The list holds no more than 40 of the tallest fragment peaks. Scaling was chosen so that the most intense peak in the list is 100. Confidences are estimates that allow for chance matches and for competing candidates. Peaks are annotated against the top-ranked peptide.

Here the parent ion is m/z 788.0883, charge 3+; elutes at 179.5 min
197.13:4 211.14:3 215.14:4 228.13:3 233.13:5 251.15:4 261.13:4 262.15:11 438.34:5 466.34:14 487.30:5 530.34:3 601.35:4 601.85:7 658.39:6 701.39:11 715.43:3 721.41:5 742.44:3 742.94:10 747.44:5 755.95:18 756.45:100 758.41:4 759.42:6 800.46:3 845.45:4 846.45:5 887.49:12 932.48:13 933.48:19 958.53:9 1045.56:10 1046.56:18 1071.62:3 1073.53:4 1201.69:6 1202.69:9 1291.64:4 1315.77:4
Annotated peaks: 487.30 [y4], 701.39 [y6 +VD], 800.46 [y7 +V], 887.49 [y8 +S], 958.53 [y9 +A], 1071.62 [y10 +L], 1073.53 [b10], 1291.64 [b12 +FA]
Possible peptides: {"KINMLEEGTGFALASVVDQAIR": 0.90}
Mods: none
Elemental formula: C103H172N28O33S
Monoisotopic mass: 2361.2362 Da
Intensity explained: 14%
Cleavages seen: 7 of 21
Source protein: TPR domain protein (CT1998, Q8KB00)

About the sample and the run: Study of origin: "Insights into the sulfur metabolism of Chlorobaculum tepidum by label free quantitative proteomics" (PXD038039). The material is from Chlorobaculum tepidum TLS. Sample details: material: whole cell lysate; time: 20 hours post incubation. The peptides result from digestion with trypsin. Precursor fragmentation: HCD.